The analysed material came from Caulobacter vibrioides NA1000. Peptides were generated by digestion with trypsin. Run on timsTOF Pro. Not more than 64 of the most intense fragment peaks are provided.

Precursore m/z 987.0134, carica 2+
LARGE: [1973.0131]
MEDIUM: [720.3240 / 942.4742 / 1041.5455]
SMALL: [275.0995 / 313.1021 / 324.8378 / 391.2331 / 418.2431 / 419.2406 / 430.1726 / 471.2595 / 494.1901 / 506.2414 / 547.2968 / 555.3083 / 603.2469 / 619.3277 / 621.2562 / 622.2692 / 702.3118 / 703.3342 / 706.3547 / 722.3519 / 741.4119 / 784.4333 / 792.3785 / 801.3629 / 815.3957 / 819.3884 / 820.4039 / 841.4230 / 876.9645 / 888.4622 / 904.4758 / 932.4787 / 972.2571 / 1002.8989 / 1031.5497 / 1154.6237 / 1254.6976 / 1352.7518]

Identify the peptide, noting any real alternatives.
GYQGSQVVIVTNATHGVSR
Reliability: 0.99

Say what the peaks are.
y4 (418.2431), y5 (555.3083), y8 (841.4230), y9 (942.4742), y10 (1041.5455), y11 (1154.6237), y13 (1352.7518), y15++ (784.4333), y17++ (876.9645), b6 (621.2562), b7 (720.3240), b8 (819.3884), b9 (932.4787), b10 (1031.5497), b6-H2O (603.2469), b7-H2O (702.3118), parent (1973.0131)

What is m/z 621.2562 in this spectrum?
m/z 621.2562 = b6; the first 6 residues (GYQGSQ), charge 1+.